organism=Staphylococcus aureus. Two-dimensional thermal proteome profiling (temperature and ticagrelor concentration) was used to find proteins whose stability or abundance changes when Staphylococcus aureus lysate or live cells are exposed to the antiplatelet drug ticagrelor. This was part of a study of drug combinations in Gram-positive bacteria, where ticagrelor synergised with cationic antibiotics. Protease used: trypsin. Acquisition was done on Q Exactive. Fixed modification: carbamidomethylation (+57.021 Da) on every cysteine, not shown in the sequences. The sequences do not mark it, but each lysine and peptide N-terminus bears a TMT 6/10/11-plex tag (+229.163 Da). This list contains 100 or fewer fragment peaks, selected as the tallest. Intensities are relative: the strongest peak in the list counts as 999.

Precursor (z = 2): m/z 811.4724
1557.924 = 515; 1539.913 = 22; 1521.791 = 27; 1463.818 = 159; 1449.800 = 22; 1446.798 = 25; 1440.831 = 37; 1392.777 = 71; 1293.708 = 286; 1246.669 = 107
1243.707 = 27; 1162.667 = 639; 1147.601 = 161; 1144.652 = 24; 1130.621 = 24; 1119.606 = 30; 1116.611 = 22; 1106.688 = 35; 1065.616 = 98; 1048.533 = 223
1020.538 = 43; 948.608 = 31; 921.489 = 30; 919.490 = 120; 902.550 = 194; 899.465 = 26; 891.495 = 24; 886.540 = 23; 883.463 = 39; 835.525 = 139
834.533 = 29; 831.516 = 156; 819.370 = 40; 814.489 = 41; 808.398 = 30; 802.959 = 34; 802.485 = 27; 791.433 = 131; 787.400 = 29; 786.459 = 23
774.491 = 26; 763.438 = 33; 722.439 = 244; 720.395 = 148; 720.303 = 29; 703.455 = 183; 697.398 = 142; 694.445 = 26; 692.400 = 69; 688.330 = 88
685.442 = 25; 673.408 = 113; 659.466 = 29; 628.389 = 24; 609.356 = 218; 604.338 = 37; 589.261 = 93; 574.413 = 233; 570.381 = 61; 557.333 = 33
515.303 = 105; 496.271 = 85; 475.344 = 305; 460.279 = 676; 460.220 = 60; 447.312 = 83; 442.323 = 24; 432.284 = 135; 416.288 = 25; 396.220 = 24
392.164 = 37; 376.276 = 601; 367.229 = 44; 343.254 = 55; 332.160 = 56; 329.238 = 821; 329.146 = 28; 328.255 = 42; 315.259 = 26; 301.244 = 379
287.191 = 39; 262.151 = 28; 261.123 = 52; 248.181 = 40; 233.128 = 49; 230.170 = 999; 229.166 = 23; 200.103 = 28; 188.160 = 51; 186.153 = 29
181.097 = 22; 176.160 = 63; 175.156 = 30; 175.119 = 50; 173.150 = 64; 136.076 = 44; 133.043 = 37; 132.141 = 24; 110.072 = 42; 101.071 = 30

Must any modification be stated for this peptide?
No, there is none to report.

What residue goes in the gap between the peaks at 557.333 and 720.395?
Difference 163.062, in line with tyrosine (Y) (residue mass 163.063).

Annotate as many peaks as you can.
230.170 is intact tag, 329.238 is b1, 460.279 is b2, 1162.667 is y8, 376.276 is y1, 301.244 is a1, 475.344 is y2, 1293.708 is y9, 574.413 is y3, 1048.533 is b7, 902.550 is y6, 703.455 is y4, 1147.601 is b8, 831.516 is y5, 720.395 is b4, 432.284 is a2, 791.433 is b5, 919.490 is b6, 1246.669 is b9, 1065.616 is y7, 589.261 is internal-PYAQE, 688.330 is internal-PYAQEV, 692.400 is a4, 460.220 is internal-PYAQ, 332.160 is internal-PYA, 261.123 is internal-PY, 233.128 is internal-PY-CO, 136.076 is immonium Y, 1020.538 is a7, 814.489 is y5-NH3, 392.164 is internal-MPY, 802.959 is prec-NH3²⁺, 557.333 is b3, 763.438 is a5, 1119.606 is a8, 101.071 is immonium Q, 329.146 is internal-AQE, 200.103 is internal-AQ, 685.442 is y4-H2O, 891.495 is a6, 1144.652 is y8-H2O

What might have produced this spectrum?
1. VMPYAQEVVK, 0.99

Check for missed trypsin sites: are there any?
No, none.

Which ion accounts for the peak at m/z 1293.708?
The peak at m/z 1293.708 is the ion y9, which here means the last 9 residues (MPYAQEVVK), charge 1+.

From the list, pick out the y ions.
y1, y2, y3, y4, y5, y6, y7, y8 and y9.

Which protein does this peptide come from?
Putative 5'(3')-deoxyribonucleotidase (G0004_02495, A0A6B3IEY4), residues 69 to 78; the same sequence is also encoded elsewhere (other genes: 3).